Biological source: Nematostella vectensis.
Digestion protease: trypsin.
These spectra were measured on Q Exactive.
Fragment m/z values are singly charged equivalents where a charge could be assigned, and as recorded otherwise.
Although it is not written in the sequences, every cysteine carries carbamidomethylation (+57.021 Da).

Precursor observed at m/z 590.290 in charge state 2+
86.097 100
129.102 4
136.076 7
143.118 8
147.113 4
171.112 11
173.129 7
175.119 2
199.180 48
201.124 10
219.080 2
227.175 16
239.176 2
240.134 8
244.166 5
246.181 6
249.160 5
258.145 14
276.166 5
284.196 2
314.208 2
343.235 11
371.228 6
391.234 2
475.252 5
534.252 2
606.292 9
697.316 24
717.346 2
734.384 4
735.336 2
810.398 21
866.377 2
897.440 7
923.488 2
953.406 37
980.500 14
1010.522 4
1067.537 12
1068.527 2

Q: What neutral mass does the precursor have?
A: 1178.565 Da = 2 × (m/z − 1.00728).

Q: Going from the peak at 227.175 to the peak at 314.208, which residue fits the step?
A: Gap 87.033: serine (S), residue mass 87.032.

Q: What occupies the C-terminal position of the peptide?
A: Lysine (K).

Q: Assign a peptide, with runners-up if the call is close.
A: IISMEMGGDVK
Estimated probability: 99%
Close rivals: n/a

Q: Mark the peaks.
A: 86.097 [immonium L/I] | 129.102 [y1-H2O+] | 147.113 [y1+] | 173.129 [internal-IS-CO] | 199.180 [a2+] | 201.124 [internal-IS] | 219.080 [internal-SM] | 227.175 [b2+] | 246.181 [y2+] | 314.208 [b3+] | 475.252 [y5+] | 606.292 [y6+] | 735.336 [y7+] | 866.377 [y8+] | 953.406 [y9+]